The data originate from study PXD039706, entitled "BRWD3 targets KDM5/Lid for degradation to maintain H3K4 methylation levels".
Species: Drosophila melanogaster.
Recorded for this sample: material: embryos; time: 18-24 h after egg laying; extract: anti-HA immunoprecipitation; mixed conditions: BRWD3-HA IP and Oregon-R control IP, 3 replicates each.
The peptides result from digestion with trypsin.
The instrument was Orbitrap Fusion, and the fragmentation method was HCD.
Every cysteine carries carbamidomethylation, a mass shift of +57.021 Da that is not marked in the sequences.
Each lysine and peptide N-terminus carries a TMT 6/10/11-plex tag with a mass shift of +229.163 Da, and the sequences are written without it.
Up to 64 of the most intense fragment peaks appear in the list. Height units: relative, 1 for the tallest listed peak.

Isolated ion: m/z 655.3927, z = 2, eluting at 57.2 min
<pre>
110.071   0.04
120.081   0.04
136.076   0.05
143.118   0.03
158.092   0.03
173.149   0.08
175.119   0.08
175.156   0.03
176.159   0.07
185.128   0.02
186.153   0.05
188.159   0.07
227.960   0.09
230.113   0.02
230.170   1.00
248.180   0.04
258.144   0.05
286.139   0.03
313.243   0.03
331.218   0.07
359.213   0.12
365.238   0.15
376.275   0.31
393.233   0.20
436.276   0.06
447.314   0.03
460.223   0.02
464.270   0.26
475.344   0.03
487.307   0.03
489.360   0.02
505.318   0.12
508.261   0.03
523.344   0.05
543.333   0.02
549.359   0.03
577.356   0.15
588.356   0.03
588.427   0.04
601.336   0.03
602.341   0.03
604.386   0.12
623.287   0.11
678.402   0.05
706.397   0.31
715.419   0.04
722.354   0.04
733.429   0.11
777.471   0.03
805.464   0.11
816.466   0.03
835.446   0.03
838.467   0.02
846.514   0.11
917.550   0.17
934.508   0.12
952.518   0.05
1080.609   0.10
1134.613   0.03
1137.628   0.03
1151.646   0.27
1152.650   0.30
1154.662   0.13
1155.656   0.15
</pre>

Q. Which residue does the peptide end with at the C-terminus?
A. The residue is lysine (K).

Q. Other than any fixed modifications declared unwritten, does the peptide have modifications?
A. No modification to report.

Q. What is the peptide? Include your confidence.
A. {"YALEVEK": "almost certain, 99%"}

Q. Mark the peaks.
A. {"imm. Y": 136.076, "tag ion": 230.170, "a1": 365.238, "y1": 376.275, "b1": 393.233, "a2": 436.276, "b2": 464.270, "y2-H2O": 487.307, "y2": 505.318, "a3": 549.359, "b3": 577.356, "y3": 604.386, "a4": 678.402, "b4": 706.397, "y4-H2O": 715.419, "y4": 733.429, "a5": 777.471, "b5": 805.464, "y5": 846.514, "y6": 917.550, "b6": 934.508}

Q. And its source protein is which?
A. ATP-citrate synthase (Q6AWP8), residues 1018 to 1024 (other genes whose proteins hold it: 1).